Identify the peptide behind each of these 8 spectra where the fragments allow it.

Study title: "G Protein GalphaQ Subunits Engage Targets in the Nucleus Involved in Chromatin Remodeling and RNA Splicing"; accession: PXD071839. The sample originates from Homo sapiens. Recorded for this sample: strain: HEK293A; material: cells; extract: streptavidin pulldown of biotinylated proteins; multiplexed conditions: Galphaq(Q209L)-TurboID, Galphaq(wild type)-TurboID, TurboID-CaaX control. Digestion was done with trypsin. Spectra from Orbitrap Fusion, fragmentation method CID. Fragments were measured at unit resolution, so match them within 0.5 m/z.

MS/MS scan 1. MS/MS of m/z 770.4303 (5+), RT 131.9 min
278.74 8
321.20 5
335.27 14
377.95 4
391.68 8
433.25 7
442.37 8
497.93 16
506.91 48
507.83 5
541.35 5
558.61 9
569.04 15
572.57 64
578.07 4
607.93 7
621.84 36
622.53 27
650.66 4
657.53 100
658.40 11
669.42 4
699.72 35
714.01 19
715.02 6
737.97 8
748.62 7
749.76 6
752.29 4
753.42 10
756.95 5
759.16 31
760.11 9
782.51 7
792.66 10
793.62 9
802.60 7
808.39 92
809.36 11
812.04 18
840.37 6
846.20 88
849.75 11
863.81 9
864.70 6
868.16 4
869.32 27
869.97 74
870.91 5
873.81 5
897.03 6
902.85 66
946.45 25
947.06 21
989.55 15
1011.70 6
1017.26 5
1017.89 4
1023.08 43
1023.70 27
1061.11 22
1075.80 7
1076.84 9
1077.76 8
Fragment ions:
b2++ 278.74
b3++ 335.27
b4++ 391.68
b6++ 506.91
y5+ 541.35
y7++ 569.04
b7++ 572.57
b8++ 621.84
b9++ 657.53
b3+ 669.42
y13+++ 699.72
b10++ 714.01
y11++ 759.16
b4+ 782.51
y16+++ 808.39
y17+++ 846.20
y18+++ 869.97
y19+++ 902.85
y20+++ 946.45
y21+++ 989.55
y22+++ 1023.08
Assignment: [TMTpro]-HNLITEMVALNPDFK[TMTpro]PPADYK[TMTpro]PPATR [98%]

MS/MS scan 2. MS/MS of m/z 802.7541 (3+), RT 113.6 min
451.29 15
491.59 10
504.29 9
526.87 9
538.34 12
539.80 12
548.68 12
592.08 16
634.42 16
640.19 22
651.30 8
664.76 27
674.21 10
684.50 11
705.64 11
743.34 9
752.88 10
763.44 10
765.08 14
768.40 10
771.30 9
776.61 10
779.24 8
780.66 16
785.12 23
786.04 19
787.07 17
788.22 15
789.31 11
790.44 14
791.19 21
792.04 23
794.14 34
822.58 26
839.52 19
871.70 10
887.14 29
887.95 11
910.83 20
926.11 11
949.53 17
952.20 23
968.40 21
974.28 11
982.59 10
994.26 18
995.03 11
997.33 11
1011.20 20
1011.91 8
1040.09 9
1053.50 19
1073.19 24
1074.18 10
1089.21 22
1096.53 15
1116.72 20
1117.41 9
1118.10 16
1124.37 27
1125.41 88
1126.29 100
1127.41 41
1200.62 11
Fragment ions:
y4+ 504.29
b3+ 634.42
y8++ 640.19
y9++ 705.64
b4+ 763.44
y11++ 822.58
y12++ 887.14
b11++ 952.20
y14++ 994.26
b6+ 997.33
b13++ 1073.19
b14++ 1116.72
Assignment: [TMTpro]-DVDEAYMNK[TMTpro]VELESR [90%]

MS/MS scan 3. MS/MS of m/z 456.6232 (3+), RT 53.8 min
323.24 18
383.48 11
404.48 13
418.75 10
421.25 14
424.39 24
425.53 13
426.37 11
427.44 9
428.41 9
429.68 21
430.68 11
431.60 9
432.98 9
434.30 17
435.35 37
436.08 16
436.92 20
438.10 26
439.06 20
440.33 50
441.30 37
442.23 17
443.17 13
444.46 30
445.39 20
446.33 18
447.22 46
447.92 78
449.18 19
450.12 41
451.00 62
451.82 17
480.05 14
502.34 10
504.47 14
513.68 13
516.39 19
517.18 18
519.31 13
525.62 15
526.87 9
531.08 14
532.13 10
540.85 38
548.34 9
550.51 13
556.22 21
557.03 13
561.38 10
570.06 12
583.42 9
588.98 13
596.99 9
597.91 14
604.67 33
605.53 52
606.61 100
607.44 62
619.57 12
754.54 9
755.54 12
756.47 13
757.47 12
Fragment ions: -
Assignment: no peptide assigned

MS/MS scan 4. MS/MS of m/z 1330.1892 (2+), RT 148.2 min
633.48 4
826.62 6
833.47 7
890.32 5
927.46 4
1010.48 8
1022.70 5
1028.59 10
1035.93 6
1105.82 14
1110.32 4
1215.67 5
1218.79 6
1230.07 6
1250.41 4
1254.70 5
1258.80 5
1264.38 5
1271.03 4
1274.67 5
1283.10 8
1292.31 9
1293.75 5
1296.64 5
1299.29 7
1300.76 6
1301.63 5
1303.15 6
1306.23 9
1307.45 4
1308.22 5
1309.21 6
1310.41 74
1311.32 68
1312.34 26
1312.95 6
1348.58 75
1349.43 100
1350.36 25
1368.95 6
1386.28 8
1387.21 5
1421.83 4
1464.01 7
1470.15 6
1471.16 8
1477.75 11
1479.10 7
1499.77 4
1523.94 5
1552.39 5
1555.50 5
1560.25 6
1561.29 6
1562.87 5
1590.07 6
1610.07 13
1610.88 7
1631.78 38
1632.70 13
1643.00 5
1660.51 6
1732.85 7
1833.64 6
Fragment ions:
b5+ 826.62
b6+ 927.46
b7-H2O+ 1010.48
b7+ 1028.59
y13+ 1631.78
y13+ isotope 1632.70
y14+ 1732.85
Assignment: [TMTpro]-YTGSLTTPPC[Carbamidomethyl]SEIVEWIVFR [55%]

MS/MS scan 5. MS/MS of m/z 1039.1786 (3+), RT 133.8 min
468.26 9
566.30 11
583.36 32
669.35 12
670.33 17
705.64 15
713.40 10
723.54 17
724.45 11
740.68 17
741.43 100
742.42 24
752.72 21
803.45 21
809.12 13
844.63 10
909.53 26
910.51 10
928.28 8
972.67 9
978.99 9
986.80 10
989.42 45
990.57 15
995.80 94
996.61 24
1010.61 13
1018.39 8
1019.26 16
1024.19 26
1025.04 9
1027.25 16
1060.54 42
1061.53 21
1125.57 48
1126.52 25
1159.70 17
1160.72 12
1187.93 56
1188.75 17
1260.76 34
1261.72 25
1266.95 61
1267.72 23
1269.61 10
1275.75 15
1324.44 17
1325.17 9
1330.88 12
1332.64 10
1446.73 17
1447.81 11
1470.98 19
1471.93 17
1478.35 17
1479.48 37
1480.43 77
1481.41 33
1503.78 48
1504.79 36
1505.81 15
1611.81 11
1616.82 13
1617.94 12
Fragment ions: -
Assignment: no confident match

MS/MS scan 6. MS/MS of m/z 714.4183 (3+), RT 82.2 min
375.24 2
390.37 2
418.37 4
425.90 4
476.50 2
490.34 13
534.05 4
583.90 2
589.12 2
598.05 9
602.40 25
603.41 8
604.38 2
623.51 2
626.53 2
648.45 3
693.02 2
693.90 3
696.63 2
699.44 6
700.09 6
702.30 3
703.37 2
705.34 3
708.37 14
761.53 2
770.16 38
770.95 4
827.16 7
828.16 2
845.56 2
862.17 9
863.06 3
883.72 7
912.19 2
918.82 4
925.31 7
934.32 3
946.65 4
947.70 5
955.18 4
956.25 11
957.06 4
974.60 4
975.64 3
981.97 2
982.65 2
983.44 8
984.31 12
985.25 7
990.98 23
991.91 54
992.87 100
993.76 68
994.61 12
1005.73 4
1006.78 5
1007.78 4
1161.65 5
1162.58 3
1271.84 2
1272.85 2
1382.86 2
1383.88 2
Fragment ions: -
Assignment: no peptide assigned

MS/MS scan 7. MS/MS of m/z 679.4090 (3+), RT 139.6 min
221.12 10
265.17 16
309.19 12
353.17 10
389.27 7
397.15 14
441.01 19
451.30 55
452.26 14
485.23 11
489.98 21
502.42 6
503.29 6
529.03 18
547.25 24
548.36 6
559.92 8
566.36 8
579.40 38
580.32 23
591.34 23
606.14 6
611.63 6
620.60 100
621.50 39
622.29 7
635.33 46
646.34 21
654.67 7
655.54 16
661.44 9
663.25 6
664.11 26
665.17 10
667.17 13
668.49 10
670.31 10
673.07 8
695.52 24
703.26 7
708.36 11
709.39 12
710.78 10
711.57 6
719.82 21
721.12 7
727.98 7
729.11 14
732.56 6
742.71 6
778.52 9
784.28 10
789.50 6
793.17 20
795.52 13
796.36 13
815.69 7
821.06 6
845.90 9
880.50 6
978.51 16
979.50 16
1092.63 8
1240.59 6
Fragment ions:
y1+ 451.30
y1+ isotope 452.26
b5++ 620.60
b6-H2O++ or y6-H2O++ 655.54
y3+ or b3+ 709.39
y7++ or b7++ 729.11
y4+ 796.36
b5+ 1240.59
Assignment: [TMTpro]-QFEK[TMTpro]VSEEK[TMTpro] [45%] or [TMTpro]-QFNK[TMTpro]LTEDK[TMTpro] as its M+1 isotope [15%]

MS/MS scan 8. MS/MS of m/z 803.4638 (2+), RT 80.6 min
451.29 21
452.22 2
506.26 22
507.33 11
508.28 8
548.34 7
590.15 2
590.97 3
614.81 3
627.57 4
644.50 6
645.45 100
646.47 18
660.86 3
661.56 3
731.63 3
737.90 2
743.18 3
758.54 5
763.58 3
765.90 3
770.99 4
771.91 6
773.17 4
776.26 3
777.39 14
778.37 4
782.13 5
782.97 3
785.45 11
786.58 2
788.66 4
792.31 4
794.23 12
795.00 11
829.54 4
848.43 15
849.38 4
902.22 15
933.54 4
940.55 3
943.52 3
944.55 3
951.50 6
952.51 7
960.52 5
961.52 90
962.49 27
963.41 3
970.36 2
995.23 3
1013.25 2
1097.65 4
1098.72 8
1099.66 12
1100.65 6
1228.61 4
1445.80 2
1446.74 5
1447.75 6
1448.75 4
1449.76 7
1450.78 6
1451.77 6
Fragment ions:
y1+ 451.29
y1+ isotope 452.22
b3-H2O+ 644.50
y3+ 645.45
y3+ isotope 646.47
y4+ 758.54
b4+ 777.39
b4+ isotope 778.37
precursor-H2O++ 794.23
y5+ 829.54
b5+ 848.43
b5+ isotope 849.38
a6+ 933.54
b6-H2O+ 943.52
b6+ 961.52
b6+ isotope 962.49
Assignment: [TMTpro]-NENDAIPPK[TMTpro] [85%]